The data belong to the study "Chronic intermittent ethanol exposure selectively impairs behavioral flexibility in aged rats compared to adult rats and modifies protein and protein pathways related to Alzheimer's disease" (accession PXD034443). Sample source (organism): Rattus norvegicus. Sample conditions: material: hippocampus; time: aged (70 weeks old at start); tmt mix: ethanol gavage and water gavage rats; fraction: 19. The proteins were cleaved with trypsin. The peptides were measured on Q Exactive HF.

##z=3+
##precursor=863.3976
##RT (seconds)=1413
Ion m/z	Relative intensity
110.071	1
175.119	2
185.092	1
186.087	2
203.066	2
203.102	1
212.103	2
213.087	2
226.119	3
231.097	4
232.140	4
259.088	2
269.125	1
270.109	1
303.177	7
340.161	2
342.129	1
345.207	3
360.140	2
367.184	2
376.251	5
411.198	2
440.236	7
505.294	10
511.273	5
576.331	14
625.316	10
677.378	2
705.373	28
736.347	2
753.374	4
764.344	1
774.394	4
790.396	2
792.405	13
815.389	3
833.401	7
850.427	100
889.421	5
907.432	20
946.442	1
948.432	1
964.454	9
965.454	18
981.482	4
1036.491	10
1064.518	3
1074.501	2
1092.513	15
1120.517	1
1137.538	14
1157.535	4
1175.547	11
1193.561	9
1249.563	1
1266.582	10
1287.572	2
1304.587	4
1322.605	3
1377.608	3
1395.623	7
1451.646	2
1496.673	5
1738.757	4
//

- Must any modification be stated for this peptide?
  Yes. To report: a TMTpro tag on the N-terminus.

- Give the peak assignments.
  [(175.12, "y1"), (232.14, "y2"), (303.18, "y3"), (440.24, "y4"), (511.27, "y5"), (625.32, "y6"), (753.37, "y7"), (850.43, "y8"), (965.45, "y9"), (1036.49, "y10"), (1137.54, "y11"), (1266.58, "y12"), (1395.62, "y13"), (1496.67, "y14"), (376.25, "b1"), (505.29, "b2"), (576.33, "b3"), (705.37, "b4"), (792.41, "b5"), (907.43, "b6"), (964.45, "b7"), (1092.51, "b8"), (1193.56, "b9"), (1322.61, "b10"), (1451.65, "b11"), (1738.76, "b14"), (736.35, "y7-NH3"), (833.40, "y8-NH3"), (948.43, "y9-NH3"), (1120.52, "y11-NH3"), (1249.56, "y12-NH3"), (1377.61, "y13-H2O"), (774.39, "b5-H2O"), (889.42, "b6-H2O"), (946.44, "b7-H2O"), (1074.50, "b8-H2O"), (1175.55, "b9-H2O"), (1304.59, "b10-H2O"), (677.38, "a4"), (1064.52, "a8"), (185.09, "int(DP-CO)"), (186.09, "int(GQ)"), (203.07, "int(SD)"), (203.10, "int(TE-CO)"), (213.09, "int(DP)"), (226.12, "int(PQ)"), (231.10, "int(TE)"), (340.16, "int(PQN)"), (342.13, "int(TEE-H2O)"), (360.14, "int(TEE)"), (411.20, "int(PQNA)"), (110.07, "imm. H")]

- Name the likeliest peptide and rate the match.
  (+304.21)-AEAESDGQTEETADPQNAHAGR
Confidence in the match: 0.99

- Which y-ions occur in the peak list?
  y1, y2, y3, y4, y5, y6, y7, y8, y9, y10, y11, y12, y13 and y14.

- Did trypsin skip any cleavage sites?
  No missed cleavages.

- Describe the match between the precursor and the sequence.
  The theoretical m/z is 863.3975, which gives an error of +0.1 ppm.